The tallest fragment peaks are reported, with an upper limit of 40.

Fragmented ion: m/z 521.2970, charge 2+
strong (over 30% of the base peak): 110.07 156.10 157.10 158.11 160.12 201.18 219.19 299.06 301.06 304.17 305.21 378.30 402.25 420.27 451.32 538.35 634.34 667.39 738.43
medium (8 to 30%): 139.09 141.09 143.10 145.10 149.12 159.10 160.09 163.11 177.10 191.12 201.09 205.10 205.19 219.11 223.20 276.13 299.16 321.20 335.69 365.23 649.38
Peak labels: 451.32 -> y1, 538.35 -> y2, 667.39 -> y3, 738.43 -> y4, 157.10 -> b2, 304.17 -> b3, 649.38 -> y3-H2O, 139.09 -> b2-H2O, 276.13 -> GFA internal, 305.21 -> cleaved tag
Likeliest peptide: VGFAESK(+304.21), 0.98
PTMs: an iTRAQ 8-plex tag on K7
Precursor mass error: -1.4 ppm
Share of listed intensity explained: 29%
Backbone bonds with an ion: 5 of 6

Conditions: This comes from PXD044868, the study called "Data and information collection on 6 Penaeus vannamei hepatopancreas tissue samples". Sampled organism(s): Penaeus vannamei. Proteins were digested with trypsin. MS used: Q Exactive HF.